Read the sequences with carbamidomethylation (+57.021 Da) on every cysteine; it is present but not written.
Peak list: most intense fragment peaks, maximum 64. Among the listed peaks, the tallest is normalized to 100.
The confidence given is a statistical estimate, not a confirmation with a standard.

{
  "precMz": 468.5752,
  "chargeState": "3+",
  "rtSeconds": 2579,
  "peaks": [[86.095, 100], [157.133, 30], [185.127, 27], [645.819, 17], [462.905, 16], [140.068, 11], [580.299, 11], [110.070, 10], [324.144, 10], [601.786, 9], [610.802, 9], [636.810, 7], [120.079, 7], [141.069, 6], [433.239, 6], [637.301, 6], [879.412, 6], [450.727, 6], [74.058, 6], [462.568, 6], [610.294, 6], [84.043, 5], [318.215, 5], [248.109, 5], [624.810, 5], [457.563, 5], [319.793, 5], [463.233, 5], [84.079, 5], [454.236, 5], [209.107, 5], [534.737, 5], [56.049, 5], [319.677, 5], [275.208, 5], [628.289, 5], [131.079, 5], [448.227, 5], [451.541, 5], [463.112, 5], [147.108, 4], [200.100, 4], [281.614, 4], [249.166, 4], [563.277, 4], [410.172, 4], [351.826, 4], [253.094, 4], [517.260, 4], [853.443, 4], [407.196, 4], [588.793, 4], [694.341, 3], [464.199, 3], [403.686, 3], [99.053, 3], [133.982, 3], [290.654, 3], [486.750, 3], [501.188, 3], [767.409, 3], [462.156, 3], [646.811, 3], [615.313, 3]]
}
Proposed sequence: LAWHSAGTFDK[Carbamyl]K
Confidence in the match: 50%
Next best: LAWHSAGTFDKK[Carbamyl] (confidence 40%)
These differ only in where the modification sits.
Peaks accounted for (best match):
84.079: immonium K-NH3
86.095: immonium L/I
110.070: immonium H
120.079: immonium F
157.133: a(2)
185.127: b(2)
290.654: y(4)++
318.215: y(2)
324.144: int. WH
407.196: y(10)+++
433.239: y(3)
462.568: precursor-H2O+++
462.905: precursor-NH3+++
517.260: y(9)++
563.277: y(4)-NH3
580.299: y(4)
601.786: y(10)-NH3++
610.294: y(10)++
636.810: y(11)-H2O++
637.301: y(11)-NH3++
645.819: y(11)++
879.412: y(8)-NH3

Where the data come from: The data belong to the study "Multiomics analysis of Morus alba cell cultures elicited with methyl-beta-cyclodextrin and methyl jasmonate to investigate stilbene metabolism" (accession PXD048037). The material is from Morus alba. The sample: material: suspension culture cells; extract: total protein, phenol extraction, tryptic digest. The enzyme used for digestion was trypsin. Tandem mass spectra were obtained on 6550 iFunnel Q-TOF LC/MS by means of CID fragmentation.